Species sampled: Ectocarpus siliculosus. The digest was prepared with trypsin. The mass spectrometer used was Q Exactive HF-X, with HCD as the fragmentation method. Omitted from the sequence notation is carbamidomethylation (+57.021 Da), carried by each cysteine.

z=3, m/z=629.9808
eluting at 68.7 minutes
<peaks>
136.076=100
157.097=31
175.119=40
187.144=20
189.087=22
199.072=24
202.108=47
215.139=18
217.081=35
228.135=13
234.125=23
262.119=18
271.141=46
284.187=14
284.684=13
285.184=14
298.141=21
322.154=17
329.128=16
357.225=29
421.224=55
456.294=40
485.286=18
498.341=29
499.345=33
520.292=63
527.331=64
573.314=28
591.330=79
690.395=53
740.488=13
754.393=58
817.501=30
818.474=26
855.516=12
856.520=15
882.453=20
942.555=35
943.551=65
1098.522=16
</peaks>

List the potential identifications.
GVNFGTLTSEQYAVVM[+15.9949]R
Confidence in the match: near certain

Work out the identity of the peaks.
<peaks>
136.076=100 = immonium Y
157.097=31 = b2
175.119=40 = y1
187.144=20 = unknown
189.087=22 = unknown
199.072=24 = unknown
202.108=47 = unknown
215.139=18 = unknown
217.081=35 = unknown
228.135=13 = unknown
234.125=23 = unknown
262.119=18 = unknown
271.141=46 = b3
284.187=14 = unknown
284.684=13 = unknown
285.184=14 = unknown
298.141=21 = unknown
322.154=17 = y2
329.128=16 = unknown
357.225=29 = y3-CH4SO
421.224=55 = y3
456.294=40 = y4-CH4SO
485.286=18 = unknown
498.341=29 = unknown
499.345=33 = unknown
520.292=63 = y4
527.331=64 = y5-CH4SO
573.314=28 = unknown
591.330=79 = y5
690.395=53 = y6-CH4SO
740.488=13 = unknown
754.393=58 = y6
817.501=30 = unknown
818.474=26 = unknown
855.516=12 = unknown
856.520=15 = unknown
882.453=20 = y7
942.555=35 = unknown
943.551=65 = unknown
1098.522=16 = y9
</peaks>

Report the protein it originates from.
Uncharacterized protein (Esi_0016_0019, D7FLH0), residues 176 to 192.

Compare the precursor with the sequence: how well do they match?
Calc. m/z 629.9805, error +0.5 ppm.

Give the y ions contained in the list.
y1, y2, y3, y4, y5, y6, y7 and y9.

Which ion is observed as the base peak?
The identity of the m/z 136.076 peak is immonium Y: the immonium ion of tyrosine.